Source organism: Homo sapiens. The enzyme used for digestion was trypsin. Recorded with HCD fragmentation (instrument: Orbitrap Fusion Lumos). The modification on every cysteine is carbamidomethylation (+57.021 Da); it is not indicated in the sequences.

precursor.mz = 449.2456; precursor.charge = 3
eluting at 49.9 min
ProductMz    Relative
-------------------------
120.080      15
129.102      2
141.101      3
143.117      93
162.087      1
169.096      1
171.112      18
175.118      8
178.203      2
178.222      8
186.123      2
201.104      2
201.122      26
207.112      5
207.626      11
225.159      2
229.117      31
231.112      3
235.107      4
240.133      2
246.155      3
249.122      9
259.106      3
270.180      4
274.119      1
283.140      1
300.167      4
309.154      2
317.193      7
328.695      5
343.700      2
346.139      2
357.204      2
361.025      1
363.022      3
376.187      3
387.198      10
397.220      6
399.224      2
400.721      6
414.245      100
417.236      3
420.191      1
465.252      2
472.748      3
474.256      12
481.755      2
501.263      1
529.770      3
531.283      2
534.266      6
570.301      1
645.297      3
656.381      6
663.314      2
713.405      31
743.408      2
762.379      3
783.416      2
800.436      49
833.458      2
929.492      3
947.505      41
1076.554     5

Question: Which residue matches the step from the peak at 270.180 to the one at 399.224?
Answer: Observed 129.044, residue mass 129.043, matched to glutamate (E).

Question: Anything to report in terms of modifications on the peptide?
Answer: Yes, the following: a diglycine remnant of ubiquitin on K8.

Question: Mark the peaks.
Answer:
175.118,y1+
246.155,y2+
317.193,y3+
414.245,y4+
207.626,y4++
656.381,y5+
328.695,y5++
713.405,y6+
357.204,y6++
800.436,y7+
400.721,y7++
947.505,y8+
474.256,y8++
1076.554,y9+
171.112,b2+
270.180,b3+
399.224,b4+
300.167,y3-NH3+
397.220,y4-NH3+
783.416,y7-NH3+
929.492,y8-H2O+
465.252,y8-H2O++
529.770,y9-H2O++
143.117,a2+
141.101,internal PA-CO
169.096,internal PA
201.122,internal VE-CO
207.112,internal FS-CO
229.117,internal VE
235.107,internal FS
240.133,internal PAA
376.187,internal VEF
387.198,internal SGK(+114.04)
534.266,internal FSGK(+114.04)
120.080,imm. F

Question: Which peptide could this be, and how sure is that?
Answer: GIVEFSGK(+114.04)PAAR (very strong, 99%)

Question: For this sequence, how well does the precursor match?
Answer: Calculated m/z: 449.2456; error: 0.0 ppm.

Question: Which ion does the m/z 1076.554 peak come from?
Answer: The identity of the m/z 1076.554 peak is y9+: the last 9 residues (EFSGKPAAR), charge 1+.